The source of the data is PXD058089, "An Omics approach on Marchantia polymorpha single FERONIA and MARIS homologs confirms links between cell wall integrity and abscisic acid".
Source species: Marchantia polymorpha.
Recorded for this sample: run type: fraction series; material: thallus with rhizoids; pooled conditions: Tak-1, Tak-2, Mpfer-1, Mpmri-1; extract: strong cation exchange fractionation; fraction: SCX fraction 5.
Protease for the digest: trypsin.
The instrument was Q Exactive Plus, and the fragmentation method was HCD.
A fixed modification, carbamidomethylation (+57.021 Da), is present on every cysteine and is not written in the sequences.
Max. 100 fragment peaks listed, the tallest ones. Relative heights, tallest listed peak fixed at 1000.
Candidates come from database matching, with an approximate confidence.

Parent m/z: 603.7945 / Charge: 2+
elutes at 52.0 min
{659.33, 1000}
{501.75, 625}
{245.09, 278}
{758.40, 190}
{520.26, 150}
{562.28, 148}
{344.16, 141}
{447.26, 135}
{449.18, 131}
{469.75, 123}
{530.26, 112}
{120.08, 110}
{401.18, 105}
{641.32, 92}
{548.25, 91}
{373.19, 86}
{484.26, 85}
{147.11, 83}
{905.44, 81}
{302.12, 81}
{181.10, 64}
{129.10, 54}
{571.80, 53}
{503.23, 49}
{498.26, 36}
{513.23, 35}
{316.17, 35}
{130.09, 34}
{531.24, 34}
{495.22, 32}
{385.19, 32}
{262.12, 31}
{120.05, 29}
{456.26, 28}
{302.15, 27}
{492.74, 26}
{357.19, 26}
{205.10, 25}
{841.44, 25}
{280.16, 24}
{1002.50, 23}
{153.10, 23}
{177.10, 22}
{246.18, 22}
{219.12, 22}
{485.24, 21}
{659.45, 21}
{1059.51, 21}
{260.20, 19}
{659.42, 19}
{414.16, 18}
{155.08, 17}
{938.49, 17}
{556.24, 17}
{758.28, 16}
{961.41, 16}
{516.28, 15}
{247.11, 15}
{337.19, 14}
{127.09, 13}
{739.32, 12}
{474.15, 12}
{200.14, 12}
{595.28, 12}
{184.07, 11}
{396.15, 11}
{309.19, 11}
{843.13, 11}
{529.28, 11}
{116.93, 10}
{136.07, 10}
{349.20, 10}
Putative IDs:
* FGPM(ox)VPN(deam)GGSVK (0.99)
Elemental formula: C53H83N13O17S
Calculated monoisotopic mass: 1205.5751 Da
Error: -0.5 ppm
Matched intensity: 85%
Backbone bonds with an ion: 9 of 11
From protein: Bet v I/Major latex protein domain-containing protein (AXG93_4776s1200, A0A176VV36)
Residues: 56-67
Taxon: Marchantia polymorpha
Residues whose order the peaks leave open: G8-S10
Annotated peaks:
147.11: y1 +K
246.18: y2 +V
447.26: y5 +GGS
562.28: y6 +N(deam)
659.33: y7 +P
758.40: y8 +V
905.44: y9 +M(ox)
501.75: y10²⁺ +P
1059.51: y11 +G
530.26: y11²⁺
205.10: b2 +FG
302.15: b3 +P
449.18: b4 +M(ox)
548.25: b5 +V
961.41: b10
129.10: y1-H2O
130.09: y1-NH3
641.32: y7-H2O
841.44: y9-CH4SO
469.75: y10-CH4SO²⁺
492.74: y10-H2O²⁺
498.26: y11-CH4SO²⁺
385.19: b4-CH4SO
484.26: b5-CH4SO
177.10: a2
520.26: a5
571.80: parent-CH4SO²⁺
595.28: parent-NH3²⁺
127.09: int GP-CO
155.08: int GP
219.12: int M(ox)V-CO
245.09: int PM(ox)
247.11: int M(ox)V
302.12: int GPM(ox)
344.16: int PM(ox)V
401.18: int GPM(ox)V
414.16: int PN(deam)GGS
513.23: int PN(deam)GGSV
556.24: int PM(ox)VPN(deam)
120.08: imm. F